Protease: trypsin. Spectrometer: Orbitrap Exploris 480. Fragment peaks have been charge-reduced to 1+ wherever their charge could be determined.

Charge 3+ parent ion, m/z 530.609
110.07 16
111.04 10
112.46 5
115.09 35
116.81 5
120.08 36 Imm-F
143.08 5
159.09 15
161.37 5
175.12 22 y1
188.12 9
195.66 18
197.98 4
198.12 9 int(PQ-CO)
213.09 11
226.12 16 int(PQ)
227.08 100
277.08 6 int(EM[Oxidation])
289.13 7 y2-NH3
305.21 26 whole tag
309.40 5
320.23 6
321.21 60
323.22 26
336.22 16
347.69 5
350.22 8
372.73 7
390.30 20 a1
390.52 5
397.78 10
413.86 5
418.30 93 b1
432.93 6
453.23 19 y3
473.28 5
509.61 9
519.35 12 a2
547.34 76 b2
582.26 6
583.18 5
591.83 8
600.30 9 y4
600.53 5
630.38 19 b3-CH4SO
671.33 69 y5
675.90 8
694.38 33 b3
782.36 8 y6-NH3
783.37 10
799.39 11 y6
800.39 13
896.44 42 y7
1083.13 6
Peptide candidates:
#1 [TMTpro]-IEM[Oxidation]PQAFFMR 99%
Molecular formula: C66[13C]7H113N15[15N]2O18S2
Matched intensity: 53%
Cleavages seen: 8 of 9
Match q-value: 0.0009
Neutral mass: 1588.805 Da
Order not shown by the fragments: F8-M9